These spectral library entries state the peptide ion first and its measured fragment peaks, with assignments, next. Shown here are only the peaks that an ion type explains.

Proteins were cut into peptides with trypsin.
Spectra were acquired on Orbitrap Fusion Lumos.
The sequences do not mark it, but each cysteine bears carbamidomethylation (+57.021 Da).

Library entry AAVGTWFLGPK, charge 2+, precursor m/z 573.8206
115.0863(19) a2+
120.0805(16) F immonium
129.1020(26) y1-H2O+
130.0860(5) y1-NH3+
143.0813(26) b2+
143.1176(9) int(AV-CO)
147.1127(14) y1+
157.0969(6) int(VG)
159.0915(12) W immonium
171.1126(5) int(AV)
226.1549(3) y2-H2O+
242.1501(7) b3+
244.1655(11) y2+
258.1434(3) int(VGT)
288.1336(3) int(TW)
299.1718(3) b4+
301.1875(27) y3+
327.1455(3) int(GTW-H2O)
345.1554(4) int(GTW)
414.2722(15) y4+
444.2411(15) y8-H2O++
492.2220(3) int(GTWF)
493.7769(10) y9-H2O++
561.3412(18) y5+
747.4197(32) y6+
848.4678(20) y7+
887.4797(20) y8-H2O+
905.4897(100) y8+
986.5469(6) y9-H2O+
1004.5578(25) y9+
Reliability: 99%

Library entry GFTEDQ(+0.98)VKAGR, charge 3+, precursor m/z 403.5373
120.0809(100) F immonium
158.0930(8) y1-NH3+
175.1194(47) y1+
177.1028(82) a2+
203.1033(37) int(TE-CO)
205.0984(10) b2+
207.6267(5) y4-NH3++
213.0878(7) int(TE-H2O)
216.1408(8) y4++
231.0983(24) int(TE)
232.1408(10) y2+
245.0778(6) int(ED)
265.6754(19) y5++
303.1795(53) y3+
378.7064(7) y7-H2O++
387.7121(10) y7++
431.2756(41) y4+
443.2260(10) y8-H2O++
452.2346(5) y8++
475.1696(6) int(TEDQ(+0.98))
502.7567(10) y9++
503.2571(10) y9++ M+1
513.3171(5) y5-NH3+
530.3433(31) y5+
774.4171(37) y7+
903.4608(7) y8+
Reliability: 90%
Alternative assignments: GFTEQ(+0.98)DVKAGR (5%)

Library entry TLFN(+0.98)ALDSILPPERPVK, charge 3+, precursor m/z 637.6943
173.1286(3) int(SI-CO)
185.1286(3) int(AL)
187.0720(3) int(N(+0.98)A)
187.1444(73) a2+
201.1241(4) int(SI)
215.1395(18) b2+
263.1030(5) int(FN(+0.98))
298.1412(4) int(LDS-H2O)
300.1563(4) int(N(+0.98)AL)
316.1516(4) int(LDS)
334.1406(8) int(FN(+0.98)A)
362.2050(4) b3+
363.2191(3) y6++
411.7468(14) y7++
415.1847(3) int(N(+0.98)ALD)
480.2562(4) int(PPER)
499.3362(3) y4+
676.3767(5) int(PPERPV)
725.4328(17) y6+
775.4388(3) y14++
805.4594(3) y7-NH3+
822.4837(100) y7+
845.4075(3) b8-H2O+
848.9688(7) y15++
863.4200(2) b8+
935.5653(22) y8+
1048.6473(4) y9+
1135.6807(5) y10+
1250.7065(8) y11+
Reliability: 95%